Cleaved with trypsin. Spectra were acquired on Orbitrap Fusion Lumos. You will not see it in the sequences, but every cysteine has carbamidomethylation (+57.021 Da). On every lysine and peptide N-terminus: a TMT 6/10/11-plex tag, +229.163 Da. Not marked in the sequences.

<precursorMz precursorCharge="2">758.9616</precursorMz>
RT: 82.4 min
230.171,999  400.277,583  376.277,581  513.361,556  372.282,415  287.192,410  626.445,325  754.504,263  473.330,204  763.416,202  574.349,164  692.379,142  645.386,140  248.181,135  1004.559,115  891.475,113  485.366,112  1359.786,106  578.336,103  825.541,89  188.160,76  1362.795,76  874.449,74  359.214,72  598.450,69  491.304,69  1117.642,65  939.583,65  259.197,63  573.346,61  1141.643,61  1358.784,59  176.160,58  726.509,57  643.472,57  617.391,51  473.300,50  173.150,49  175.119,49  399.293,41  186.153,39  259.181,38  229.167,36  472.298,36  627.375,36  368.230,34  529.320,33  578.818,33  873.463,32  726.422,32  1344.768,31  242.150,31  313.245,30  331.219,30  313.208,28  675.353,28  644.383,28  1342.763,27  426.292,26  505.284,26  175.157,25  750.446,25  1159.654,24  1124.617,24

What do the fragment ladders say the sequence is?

The precursor at m/z 758.9616, charge 2+, has a neutral mass of 1515.909 Da.

Stepping through the y ions from the C-terminus, beginning from water plus a proton (19.018):
y1 376.277: +357.259 = K(+229.16)
y2 491.304: +115.027 = D
y3 578.336: +87.032 = S
y4 692.379: +114.043 = N
y5 763.416: +71.037 = A
y6 891.475: +128.059 = Q
y7 1004.559: +113.084 = L/I
y8 1117.642: +113.083 = L/I
From the final y ion to the whole peptide (MH+): 399.27 = tentatively A + V, or G + L/I, after taking off the terminal +229.16, order unknown

The b series is read from the N-terminus and starts from a proton (1.007):
b1 287.192: +286.185 = G with the terminal +229.16
b2 400.277: +113.085 = L/I
b3 513.361: +113.084 = L/I
b4 626.445: +113.084 = L/I
b5 754.504: +128.059 = Q
b6 825.541: +71.037 = A
b7 939.583: +114.042 = N
b9 1141.643: +202.060 = tentatively A + M, or D + S, order unknown
Step from the last b ion to MH+ less water: 357.26 = K(+229.16)

Match: GILLQANSDK, calculated mass 1515.903 Da. The ladders do not distinguish L from I.

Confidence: secure, 99%
Peak assignments: 376.277 y1+; 491.304 y2+; 578.336 y3+; 692.379 y4+; 763.416 y5+; 891.475 y6+; 1004.559 y7+; 1117.642 y8+; 287.192 b1+; 400.277 b2+; 513.361 b3+; 626.445 b4+; 754.504 b5+; 825.541 b6+; 939.583 b7+; 1141.643 b9+; 675.353 y4-NH3+; 873.463 y6-H2O+; 874.449 y6-NH3+; 1124.617 b9-NH3+; 259.197 a1+; 372.282 a2+; 485.366 a3+; 598.450 a4+; 726.509 a5+; 750.446 precursor-NH3++; 242.150 int. LQ; 230.171 tag ion